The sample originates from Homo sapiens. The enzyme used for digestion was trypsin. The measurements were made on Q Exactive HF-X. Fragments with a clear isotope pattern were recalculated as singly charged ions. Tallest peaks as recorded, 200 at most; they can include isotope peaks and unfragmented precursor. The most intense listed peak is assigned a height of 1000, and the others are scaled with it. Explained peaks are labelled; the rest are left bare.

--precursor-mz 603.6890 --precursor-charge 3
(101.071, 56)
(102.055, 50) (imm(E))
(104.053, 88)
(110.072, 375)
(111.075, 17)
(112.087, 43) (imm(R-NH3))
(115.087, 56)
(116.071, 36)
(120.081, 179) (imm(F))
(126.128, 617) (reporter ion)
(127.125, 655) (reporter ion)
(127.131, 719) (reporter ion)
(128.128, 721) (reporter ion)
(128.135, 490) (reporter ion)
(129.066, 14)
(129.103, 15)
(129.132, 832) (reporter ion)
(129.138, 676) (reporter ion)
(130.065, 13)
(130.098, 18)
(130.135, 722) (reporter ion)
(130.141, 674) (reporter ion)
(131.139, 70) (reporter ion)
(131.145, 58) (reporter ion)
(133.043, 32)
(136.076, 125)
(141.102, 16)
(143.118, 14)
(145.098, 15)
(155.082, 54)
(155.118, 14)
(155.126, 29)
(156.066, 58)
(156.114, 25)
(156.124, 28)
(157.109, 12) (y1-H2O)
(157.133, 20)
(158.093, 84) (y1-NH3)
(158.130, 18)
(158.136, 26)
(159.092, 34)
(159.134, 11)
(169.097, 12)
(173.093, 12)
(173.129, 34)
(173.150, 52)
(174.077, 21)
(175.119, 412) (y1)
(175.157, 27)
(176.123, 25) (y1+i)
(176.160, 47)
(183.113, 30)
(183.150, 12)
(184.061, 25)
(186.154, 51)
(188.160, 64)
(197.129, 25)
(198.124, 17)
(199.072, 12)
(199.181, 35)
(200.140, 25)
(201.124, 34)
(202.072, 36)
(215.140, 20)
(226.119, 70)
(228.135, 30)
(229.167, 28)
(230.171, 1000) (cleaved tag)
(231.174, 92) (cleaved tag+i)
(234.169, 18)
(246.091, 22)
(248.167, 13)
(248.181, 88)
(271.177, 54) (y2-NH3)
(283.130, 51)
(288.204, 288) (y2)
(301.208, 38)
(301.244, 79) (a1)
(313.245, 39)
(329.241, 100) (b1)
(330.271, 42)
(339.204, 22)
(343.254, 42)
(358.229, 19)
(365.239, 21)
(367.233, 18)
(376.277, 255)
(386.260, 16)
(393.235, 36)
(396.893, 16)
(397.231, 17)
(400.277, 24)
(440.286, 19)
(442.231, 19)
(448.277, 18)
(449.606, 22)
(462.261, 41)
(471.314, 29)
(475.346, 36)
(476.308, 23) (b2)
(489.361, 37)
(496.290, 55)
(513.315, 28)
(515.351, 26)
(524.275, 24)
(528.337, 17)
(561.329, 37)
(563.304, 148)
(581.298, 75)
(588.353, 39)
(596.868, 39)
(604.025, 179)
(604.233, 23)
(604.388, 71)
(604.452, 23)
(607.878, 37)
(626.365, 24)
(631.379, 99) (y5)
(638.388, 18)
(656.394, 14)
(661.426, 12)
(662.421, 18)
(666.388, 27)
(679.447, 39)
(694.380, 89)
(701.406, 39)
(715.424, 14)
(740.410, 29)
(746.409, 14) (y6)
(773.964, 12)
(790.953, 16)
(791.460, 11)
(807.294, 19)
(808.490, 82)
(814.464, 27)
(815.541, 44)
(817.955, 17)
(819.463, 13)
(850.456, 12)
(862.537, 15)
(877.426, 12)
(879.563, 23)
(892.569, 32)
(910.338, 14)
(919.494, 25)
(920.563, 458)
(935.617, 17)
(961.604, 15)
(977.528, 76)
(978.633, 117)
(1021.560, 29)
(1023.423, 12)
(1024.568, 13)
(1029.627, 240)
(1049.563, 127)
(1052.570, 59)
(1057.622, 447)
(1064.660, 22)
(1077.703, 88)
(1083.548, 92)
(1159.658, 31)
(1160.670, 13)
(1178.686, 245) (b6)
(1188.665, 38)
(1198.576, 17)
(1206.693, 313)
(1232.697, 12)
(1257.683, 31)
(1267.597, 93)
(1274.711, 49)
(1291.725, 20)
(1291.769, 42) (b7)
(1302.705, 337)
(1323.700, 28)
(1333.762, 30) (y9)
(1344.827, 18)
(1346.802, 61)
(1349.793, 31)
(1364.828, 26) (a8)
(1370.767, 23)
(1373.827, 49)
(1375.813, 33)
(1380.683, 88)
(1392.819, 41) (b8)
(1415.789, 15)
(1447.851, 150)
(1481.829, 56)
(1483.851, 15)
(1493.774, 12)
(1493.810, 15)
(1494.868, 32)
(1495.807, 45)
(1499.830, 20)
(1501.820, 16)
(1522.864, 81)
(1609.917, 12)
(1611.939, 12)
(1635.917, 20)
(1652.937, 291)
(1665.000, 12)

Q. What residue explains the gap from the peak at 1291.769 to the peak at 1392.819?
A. Gap of 101.050 observed, consistent with residue mass 101.048 for threonine (T).

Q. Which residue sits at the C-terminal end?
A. Arginine, symbol R.

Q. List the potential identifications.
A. (tmt)-VFTK(tmt)EDLTEIR, 99%

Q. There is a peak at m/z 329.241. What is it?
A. At m/z 329.241: b1, corresponding to the first residue (V), charge 1+.

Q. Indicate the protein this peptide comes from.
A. Putative ribosomal protein uL10-like (RPLP0P6, Q8NHW5), residues 89 to 99; it is shared, with other genes numbering 1.

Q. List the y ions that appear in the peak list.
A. y1, y2, y5, y6 and y9.

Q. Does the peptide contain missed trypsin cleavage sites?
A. Yes, 1: after K4.